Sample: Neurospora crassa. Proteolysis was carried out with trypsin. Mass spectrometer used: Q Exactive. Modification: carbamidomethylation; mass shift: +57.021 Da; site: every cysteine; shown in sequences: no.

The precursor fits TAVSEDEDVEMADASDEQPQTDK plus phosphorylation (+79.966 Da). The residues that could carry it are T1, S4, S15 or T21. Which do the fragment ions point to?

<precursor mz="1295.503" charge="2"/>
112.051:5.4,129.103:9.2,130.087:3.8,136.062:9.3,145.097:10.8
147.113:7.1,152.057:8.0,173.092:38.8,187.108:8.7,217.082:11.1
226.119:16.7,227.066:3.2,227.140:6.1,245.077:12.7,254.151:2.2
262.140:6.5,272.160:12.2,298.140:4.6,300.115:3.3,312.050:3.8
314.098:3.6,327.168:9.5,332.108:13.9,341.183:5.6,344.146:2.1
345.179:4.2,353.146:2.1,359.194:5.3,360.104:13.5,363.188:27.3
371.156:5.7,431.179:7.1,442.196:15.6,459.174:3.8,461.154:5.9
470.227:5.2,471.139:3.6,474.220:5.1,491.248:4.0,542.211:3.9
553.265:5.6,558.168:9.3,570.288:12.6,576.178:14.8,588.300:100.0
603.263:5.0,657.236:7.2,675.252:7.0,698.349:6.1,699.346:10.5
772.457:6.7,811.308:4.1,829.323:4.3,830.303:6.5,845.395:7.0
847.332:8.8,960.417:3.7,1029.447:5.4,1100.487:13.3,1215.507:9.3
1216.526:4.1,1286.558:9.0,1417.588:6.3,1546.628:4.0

S15 carries the modification: TAVSEDEDVEMADAS[Phospho]DEQPQTDK. Placement on S15 fits y3 at 363.188, y5 at 588.300 and y7 at 845.395; placement on T21 does not. When tested against b4 at 359.194, b6 at 603.263 and b8 at 847.332, the placement at S15 holds and the placement at S4 does not. b2 at 173.092, b3 at 272.160 and b8 at 847.332 will fit S15 but will not fit T1.

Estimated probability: 99%
Interpreted peaks: 129.103 -> y1-H2O; 130.087 -> y1-NH3; 145.097 -> a2; 147.113 -> y1; 173.092 -> b2; 187.108 -> int(VS); 217.082 -> int(SE); 226.119 -> int(QP); 227.066 -> int(ED-H2O); 245.077 -> int(ED); 254.151 -> b3-H2O; 262.140 -> y2; 272.160 -> b3; 314.098 -> int(SED-H2O); 327.168 -> int(PQT); 332.108 -> int(SED); 341.183 -> b4-H2O; 344.146 -> int(EDV); 345.179 -> y3-H2O; 359.194 -> b4; 360.104 -> int(DED); 363.188 -> y3; 431.179 -> int(VSED); 442.196 -> int(PQTD); 459.174 -> int(DEDV); 461.154 -> int(SEDE); 470.227 -> b5-H2O; 474.220 -> y4-NH3; 491.248 -> y4; 570.288 -> y5-H2O; 588.300 -> y5; 603.263 -> b6; 698.349 -> y6-H2O; 829.323 -> b8-H2O; 845.395 -> y7; 847.332 -> b8; 1029.447 -> y9-H3PO4; 1100.487 -> y10-H3PO4; 1215.507 -> y11-H3PO4; 1286.558 -> y12-H3PO4; 1417.588 -> y13-H3PO4; 1546.628 -> y14-H3PO4